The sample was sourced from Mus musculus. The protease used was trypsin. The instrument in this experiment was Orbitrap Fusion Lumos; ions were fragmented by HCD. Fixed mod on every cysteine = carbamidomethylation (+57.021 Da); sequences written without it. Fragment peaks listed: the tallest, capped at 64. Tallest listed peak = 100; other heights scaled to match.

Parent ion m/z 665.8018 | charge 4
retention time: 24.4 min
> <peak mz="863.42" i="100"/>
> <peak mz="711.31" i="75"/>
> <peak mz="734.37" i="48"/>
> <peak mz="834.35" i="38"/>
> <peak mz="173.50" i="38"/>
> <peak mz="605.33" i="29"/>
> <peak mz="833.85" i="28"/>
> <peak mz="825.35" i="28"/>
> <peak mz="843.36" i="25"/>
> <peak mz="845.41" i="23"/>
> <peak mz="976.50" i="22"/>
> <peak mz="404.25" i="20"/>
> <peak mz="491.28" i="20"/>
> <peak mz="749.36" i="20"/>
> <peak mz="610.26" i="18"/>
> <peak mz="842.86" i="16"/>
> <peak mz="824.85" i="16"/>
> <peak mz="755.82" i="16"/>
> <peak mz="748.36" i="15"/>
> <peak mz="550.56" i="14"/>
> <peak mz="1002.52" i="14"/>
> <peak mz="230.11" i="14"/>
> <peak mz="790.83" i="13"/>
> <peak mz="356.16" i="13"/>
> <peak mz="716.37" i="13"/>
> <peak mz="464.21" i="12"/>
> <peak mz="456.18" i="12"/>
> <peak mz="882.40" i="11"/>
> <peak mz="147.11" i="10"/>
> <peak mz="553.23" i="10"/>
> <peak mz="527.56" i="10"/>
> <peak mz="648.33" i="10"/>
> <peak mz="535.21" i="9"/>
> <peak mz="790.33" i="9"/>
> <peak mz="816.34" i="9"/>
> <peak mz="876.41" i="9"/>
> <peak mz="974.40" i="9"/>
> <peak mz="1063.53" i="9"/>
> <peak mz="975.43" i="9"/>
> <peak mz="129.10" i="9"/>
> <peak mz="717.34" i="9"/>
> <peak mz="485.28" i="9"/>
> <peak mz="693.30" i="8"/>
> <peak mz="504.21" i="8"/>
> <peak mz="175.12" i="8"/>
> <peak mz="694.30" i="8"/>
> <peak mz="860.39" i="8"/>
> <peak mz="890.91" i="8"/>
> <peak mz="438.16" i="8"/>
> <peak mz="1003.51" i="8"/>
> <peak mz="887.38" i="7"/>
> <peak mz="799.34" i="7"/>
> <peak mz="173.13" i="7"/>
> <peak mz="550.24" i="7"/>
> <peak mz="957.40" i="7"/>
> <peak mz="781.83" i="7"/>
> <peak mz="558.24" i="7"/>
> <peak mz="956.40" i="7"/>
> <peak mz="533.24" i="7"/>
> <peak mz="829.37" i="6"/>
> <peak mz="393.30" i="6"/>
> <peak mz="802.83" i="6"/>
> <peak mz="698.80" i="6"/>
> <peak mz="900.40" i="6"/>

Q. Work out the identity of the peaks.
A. 147.11 y1 +K | 404.25 y4 +GTV | 491.28 y5 +S | 605.33 y6 +N | 734.37 y7 +E | 863.42 y8 +E | 976.50 y9 +I | 1063.53 y10 +S | 834.35 y15(2+) | 975.43 y18(2+) +PGK | 230.11 b2 +TQ | 610.26 b5 +NHE | 711.31 b6 +T | 356.16 b6(2+) | 698.80 b12(2+) | 755.82 b13(2+) +N | 504.21 b13(3+) | 799.34 b14(2+) +S | 533.24 b14(3+) | 842.86 b15(2+) +S | 129.10 y1-H2O | 716.37 y7-H2O | 717.34 y7-NH3 | 845.41 y8-H2O | 825.35 y15-H2O(2+) | 693.30 b6-H2O | 790.33 b7-H2O | 790.83 b14-NH3(2+) | 833.85 b15-H2O(2+) | 843.36 b15(2+) M+1

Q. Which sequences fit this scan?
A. TQNHETPGKENCNSSIEENSGTVK [99%]

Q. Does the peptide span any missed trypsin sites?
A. Cleavage was missed after K9, for a total of 1.